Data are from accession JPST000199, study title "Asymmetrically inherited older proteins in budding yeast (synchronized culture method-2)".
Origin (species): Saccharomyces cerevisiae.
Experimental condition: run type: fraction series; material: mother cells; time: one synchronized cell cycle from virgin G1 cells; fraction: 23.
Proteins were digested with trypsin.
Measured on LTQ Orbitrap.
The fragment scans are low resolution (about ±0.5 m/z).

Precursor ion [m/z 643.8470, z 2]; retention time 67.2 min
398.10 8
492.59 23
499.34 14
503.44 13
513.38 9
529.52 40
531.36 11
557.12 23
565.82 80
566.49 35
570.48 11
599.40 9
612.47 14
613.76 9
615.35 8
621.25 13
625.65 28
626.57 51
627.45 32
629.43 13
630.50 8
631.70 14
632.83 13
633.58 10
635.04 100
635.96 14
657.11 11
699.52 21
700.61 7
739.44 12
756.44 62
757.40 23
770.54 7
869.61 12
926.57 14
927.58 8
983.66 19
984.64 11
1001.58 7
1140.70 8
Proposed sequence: GVFGGLGSLTNHK
Certainty: 99%
Could also be: nothing close
Mods: none | Bonds covered: 10 of 12 | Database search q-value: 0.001 | Protein's organism: Saccharomyces cerevisiae
Assignments:
y(10)²⁺ 492.59
y(4) 499.34
a(6) 503.44
b(6)-H2O 513.38
b(6) 531.36
y(11)²⁺ 565.82
b(7)-H2O 570.48
y(5) 612.47
y(12)²⁺ 615.35
p-H2O²⁺ 635.04
y(6) 699.52
y(6)+i 700.61
y(7)-NH3 739.44
y(7) 756.44
y(7)+i 757.40
b(9)-H2O 770.54
y(8) 869.61
y(9) 926.57
y(9)+i 927.58
y(10) 983.66
y(10)+i 984.64
b(12) 1140.70